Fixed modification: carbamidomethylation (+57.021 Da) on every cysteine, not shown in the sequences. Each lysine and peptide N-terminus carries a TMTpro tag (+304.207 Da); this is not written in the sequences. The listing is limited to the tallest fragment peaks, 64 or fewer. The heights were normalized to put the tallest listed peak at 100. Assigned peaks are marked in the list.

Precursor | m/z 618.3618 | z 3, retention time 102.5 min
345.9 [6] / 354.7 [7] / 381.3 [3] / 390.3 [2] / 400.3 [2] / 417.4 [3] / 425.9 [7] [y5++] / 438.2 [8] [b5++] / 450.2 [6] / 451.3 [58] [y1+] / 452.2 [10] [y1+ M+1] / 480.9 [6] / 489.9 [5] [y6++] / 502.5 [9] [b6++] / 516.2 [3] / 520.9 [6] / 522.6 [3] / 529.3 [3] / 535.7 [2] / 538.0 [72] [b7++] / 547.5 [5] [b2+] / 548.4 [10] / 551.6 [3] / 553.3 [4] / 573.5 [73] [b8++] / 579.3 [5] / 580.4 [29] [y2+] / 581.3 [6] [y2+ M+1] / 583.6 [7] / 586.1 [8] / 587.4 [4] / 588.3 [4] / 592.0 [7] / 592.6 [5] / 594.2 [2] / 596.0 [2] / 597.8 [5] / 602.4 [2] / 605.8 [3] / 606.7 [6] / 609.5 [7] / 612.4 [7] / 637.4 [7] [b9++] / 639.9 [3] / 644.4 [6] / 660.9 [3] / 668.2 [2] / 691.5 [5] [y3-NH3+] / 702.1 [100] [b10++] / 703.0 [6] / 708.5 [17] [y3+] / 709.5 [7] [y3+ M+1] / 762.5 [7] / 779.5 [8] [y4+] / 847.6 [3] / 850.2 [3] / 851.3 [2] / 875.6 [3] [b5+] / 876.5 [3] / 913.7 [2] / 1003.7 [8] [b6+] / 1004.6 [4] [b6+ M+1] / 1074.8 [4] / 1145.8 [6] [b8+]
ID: ELSQLQAAQEK
Estimated probability: 0.99
Elemental formula: C68[13C]14H139N17[15N]4O26; Calculated monoisotopic mass: 1852.0551 Da; Mass error: +4.6 ppm; Share of listed intensity explained: 71%; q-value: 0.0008; Source protein: Centromere protein F (CENPF, P49454); Species: Homo sapiens; Measured neutral mass: 1852.064 Da; Order not fixed by the main ion series: E1-L2, S3-L5

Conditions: Organism(s): Homo sapiens. Sample conditions: strain: HEK293A; material: cells; extract: streptavidin pulldown of biotinylated proteins; multiplexed conditions: Galphaq(Q209L)-TurboID, Galphaq(wild type)-TurboID, TurboID-CaaX control. Enzyme used for proteolysis: trypsin. Note that the data were acquired on Orbitrap Fusion with CID fragmentation. Low-resolution MS/MS; allow 0.5 m/z on fragment masses.